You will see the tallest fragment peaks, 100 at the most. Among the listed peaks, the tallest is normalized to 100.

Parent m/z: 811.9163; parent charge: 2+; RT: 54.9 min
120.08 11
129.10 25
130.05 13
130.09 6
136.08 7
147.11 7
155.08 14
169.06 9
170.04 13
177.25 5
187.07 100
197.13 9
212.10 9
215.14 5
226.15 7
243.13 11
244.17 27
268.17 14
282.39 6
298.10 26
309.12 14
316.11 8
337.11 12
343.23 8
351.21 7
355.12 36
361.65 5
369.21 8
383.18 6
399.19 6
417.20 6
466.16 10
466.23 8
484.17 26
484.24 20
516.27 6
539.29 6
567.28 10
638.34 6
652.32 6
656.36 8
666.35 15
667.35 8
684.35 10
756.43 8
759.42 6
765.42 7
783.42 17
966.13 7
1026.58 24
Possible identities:
1. [Gln->pyro-Glu]-QGEGELPGLTDTVVPK (very high)
Modifications: cyclisation to pyroglutamate on the N-terminus
Chemical formula: C71H115N17O26
Precursor error: -1.2 ppm
Order not shown by the fragments: Q1-G2, P7-L9, T10-V13
Peak identities:
147.11 → y1
244.17 → y2
343.23 → y3
759.42 → y7
1026.58 → y10
169.06 → b2
298.10 → b3
355.12 → b4
484.17 → b5
129.10 → y1-18
130.09 → y1-17
226.15 → y2-18
337.11 → b4-18
466.16 → b5-18
268.17 → internal LPG
316.11 → internal EGE
369.21 → internal PGLT
417.20 → internal TDTV
484.24 → internal PGLTD

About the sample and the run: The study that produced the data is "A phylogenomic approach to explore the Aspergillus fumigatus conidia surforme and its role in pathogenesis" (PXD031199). Conditions of this sample: material: conidial surface peptides (trypsin shaving); medium: potato dextrose agar. Digestion protease: trypsin. Mass spectrometer used: Q Exactive HF.